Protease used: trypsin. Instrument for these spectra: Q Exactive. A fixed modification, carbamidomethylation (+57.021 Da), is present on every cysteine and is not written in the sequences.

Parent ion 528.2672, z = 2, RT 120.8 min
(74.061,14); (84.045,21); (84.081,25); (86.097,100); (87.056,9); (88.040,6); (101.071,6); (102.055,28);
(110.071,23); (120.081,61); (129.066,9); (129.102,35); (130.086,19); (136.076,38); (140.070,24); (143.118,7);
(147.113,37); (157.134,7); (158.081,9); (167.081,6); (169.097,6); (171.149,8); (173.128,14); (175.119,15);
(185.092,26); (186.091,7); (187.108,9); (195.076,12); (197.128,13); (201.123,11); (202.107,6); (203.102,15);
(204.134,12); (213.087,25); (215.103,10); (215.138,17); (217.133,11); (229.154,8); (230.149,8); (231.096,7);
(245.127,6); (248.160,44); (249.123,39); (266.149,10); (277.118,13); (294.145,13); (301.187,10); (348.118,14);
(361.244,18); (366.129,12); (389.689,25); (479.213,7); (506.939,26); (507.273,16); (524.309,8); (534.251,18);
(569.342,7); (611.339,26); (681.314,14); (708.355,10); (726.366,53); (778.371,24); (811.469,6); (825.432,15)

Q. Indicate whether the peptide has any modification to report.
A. No, none.

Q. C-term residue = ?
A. Lysine, K.

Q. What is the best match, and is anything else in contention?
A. ETVDSYLTK
Chance of being right: 0.99

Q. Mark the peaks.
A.
74.06,immonium T
84.05,immonium E-H2O
84.08,immonium K-NH3
86.10,immonium L/I
88.04,immonium D
102.06,a1
129.10,y1-H2O
130.09,y1-NH3
136.08,immonium Y
147.11,y1
173.13,internal TV-CO
187.11,internal VD-CO
197.13,internal LT-H2O
201.12,internal TV
203.10,a2
213.09,b2-H2O
215.10,internal VD
215.14,internal LT
230.15,y2-H2O
231.10,b2
248.16,y2
348.12,internal DSY-H2O
361.24,y3
366.13,internal DSY
479.21,internal DSYL
524.31,y4
611.34,y5
708.36,y6-H2O
726.37,y6
825.43,y7

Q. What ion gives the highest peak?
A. The ion immonium L/I gives the peak at m/z 86.097; it corresponds to the immonium ion of leucine or isoleucine.